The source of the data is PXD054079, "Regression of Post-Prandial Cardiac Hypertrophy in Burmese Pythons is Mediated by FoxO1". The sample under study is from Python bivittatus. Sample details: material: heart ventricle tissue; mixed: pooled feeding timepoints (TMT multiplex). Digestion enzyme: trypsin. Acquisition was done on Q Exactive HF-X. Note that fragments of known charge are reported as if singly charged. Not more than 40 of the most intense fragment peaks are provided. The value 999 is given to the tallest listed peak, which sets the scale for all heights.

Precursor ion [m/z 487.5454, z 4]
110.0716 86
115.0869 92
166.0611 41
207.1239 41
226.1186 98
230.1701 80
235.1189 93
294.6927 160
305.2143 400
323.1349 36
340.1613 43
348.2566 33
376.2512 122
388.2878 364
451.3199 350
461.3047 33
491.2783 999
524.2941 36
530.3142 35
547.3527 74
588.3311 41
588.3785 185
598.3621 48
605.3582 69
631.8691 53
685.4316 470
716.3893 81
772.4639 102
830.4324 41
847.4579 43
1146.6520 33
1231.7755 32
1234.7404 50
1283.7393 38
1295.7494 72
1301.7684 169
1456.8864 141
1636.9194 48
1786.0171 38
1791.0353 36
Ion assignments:
451.3199 → y(1) +K(tmtpro)
588.3785 → y(2) +H
294.6927 → y(2)^2
685.4316 → y(3) +P
1231.7755 → y(5) +NK(tmtpro)
1456.8864 → y(7) +PQ
376.2512 → b(1) +(tmtpro)-A
491.2783 → b(2) +D
588.3311 → b(3) +P
716.3893 → b(4) +Q
830.4324 → b(5) +N
631.8691 → b(6)^2 +K(tmtpro)
348.2566 → a(1)
207.1239 → internal-PH-CO
226.1186 → internal-PQ
235.1189 → internal-PH
340.1613 → internal-PQN
547.3527 → internal-NK(tmtpro)
772.4639 → internal-PQNK(tmtpro)
110.0716 → Imm-H
305.2143 → cleaved tag
Best hit: (tmtpro)-ADPQNK(tmtpro)PHK(tmtpro) (prob. 0.99)
Formula: C68[13C]21H146N18[15N]6O23 | Intensity explained: 73% | Backbone bonds with an ion: 8 of 8 | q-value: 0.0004 | Protein match: Atypical kinase COQ8A, mitochondrial (COQ8A, A0A9F2WD58) | Residues: 187-195 | Taxon: Python bivittatus